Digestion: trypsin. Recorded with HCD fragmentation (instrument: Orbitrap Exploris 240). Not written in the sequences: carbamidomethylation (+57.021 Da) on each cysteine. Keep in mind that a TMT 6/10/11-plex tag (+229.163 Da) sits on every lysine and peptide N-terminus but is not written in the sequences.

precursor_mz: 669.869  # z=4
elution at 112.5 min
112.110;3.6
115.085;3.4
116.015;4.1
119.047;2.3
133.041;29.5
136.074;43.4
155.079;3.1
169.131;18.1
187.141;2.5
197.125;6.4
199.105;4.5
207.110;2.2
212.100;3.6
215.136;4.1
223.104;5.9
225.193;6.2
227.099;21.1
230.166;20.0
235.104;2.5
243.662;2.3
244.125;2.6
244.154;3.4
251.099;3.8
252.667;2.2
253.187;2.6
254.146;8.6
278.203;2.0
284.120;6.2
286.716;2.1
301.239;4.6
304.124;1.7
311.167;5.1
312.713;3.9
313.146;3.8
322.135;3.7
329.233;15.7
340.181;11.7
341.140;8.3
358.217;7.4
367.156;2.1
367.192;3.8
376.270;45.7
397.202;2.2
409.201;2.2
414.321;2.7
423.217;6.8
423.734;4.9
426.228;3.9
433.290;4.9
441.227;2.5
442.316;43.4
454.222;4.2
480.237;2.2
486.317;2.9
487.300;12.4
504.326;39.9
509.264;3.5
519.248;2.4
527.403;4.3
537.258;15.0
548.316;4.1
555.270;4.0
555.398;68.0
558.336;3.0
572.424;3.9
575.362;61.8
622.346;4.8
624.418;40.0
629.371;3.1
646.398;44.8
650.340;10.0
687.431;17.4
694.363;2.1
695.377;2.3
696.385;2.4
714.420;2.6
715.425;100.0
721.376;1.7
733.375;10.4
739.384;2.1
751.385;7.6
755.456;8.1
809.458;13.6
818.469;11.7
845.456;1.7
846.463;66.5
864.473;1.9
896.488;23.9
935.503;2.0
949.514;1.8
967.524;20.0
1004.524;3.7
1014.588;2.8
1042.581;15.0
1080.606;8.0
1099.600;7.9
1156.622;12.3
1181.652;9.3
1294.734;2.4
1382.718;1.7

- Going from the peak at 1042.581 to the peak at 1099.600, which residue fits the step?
  Peak-to-peak difference 57.019; matches glycine (G), residue mass 57.021.

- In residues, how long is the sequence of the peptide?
  Peptide length = 21 residues.

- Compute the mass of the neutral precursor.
  Evaluating 4 × (m/z − 1.00728) gives 2675.447 Da.

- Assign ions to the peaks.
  [(376.27, "y1"), (504.33, "y2"), (252.67, "y2++"), (575.36, "y3"), (646.40, "y4"), (809.46, "y5"), (896.49, "y6"), (967.52, "y7"), (1080.61, "y8"), (1181.65, "y9"), (1294.73, "y10"), (329.23, "b1"), (442.32, "b2"), (555.40, "b3"), (715.43, "b4"), (846.46, "b5"), (1042.58, "b7"), (1099.60, "b8"), (1156.62, "b9"), (1382.72, "b11"), (486.32, "y2-H2O"), (487.30, "y2-NH3"), (244.15, "y2-NH3++"), (558.34, "y3-NH3"), (629.37, "y4-NH3"), (949.51, "y7-H2O"), (301.24, "a1"), (414.32, "a2"), (527.40, "a3"), (687.43, "a4"), (818.47, "a5"), (1014.59, "a7"), (155.08, "int GP"), (169.13, "int PV-CO"), (187.14, "int LT-CO"), (197.13, "int PV"), (199.11, "int PE-CO"), (207.11, "int YA-CO"), (212.10, "int GGP"), (215.14, "int LT"), (223.10, "int SY-CO"), (227.10, "int PE"), (235.10, "int YA"), (251.10, "int SY"), (254.15, "int PVG"), (284.12, "int GPE"), (304.12, "int ASY-H2O"), (311.17, "int PVGG"), (322.14, "int ASY"), (340.18, "int PEL"), (341.14, "int GGPE"), (397.20, "int GPEL"), (441.23, "int PELT"), (537.26, "int PVGGPE"), (133.04, "imm C(cam)"), (136.07, "imm Y"), (230.17, "cleaved tag")]

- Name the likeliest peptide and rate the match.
  * VLICMPVGGPELTLASYAAQK (high, 99%)

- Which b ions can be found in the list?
  b1, b2, b3, b4, b5, b7, b8, b9 and b11.